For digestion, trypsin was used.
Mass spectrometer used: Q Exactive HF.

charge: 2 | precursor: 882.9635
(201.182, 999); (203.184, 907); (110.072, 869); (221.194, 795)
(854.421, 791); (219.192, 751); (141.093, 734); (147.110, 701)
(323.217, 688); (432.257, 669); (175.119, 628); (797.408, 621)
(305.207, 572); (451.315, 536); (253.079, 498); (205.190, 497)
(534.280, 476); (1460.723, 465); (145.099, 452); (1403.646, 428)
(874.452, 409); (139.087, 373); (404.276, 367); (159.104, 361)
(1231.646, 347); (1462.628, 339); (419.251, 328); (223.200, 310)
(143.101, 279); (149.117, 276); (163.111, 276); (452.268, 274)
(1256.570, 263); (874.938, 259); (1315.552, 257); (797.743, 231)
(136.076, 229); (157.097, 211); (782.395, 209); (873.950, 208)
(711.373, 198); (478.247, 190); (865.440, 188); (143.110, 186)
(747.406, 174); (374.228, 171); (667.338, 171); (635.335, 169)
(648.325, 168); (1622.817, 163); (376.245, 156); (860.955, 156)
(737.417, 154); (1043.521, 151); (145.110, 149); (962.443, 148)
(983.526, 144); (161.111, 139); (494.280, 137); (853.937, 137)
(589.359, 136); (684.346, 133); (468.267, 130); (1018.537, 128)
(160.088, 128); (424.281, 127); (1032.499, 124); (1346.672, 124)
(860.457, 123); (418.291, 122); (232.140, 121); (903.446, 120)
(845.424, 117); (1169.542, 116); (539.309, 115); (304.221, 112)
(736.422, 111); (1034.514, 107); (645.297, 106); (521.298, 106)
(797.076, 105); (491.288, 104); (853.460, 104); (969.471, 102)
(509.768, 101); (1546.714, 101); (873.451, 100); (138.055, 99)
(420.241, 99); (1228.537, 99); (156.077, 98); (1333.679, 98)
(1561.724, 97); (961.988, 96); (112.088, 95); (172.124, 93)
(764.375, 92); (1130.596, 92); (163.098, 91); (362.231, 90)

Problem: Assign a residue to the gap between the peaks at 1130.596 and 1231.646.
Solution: They sit 101.050 apart, and that matches threonine (T) (residue mass 101.048).

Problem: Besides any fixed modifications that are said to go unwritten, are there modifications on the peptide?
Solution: Yes; an iTRAQ 8-plex tag on the N-terminus.

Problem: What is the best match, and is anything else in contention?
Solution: (+304.21)-NDTFVHVTDLSGR
Estimated confidence: 0.99

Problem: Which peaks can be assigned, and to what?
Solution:
mz,ion
175.12,y1
232.14,y2
432.26,y4
648.33,y6
747.41,y7
983.53,y9
1130.60,y10
1231.65,y11
1346.67,y12
419.25,b1
534.28,b2
635.34,b3
782.40,b4
1018.54,b6
509.77,b6²⁺
1333.68,b9
667.34,b9²⁺
873.95,parent-H2O²⁺
874.45,parent-NH3²⁺
110.07,imm H
112.09,imm R-NH3

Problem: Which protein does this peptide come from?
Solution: Ribosome like protein (C7M84_008598, A0A3R7QAM6), residues 196 to 208 (shared; other genes: 1).

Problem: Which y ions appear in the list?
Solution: y1, y2, y4, y6, y7, y9, y10, y11 and y12.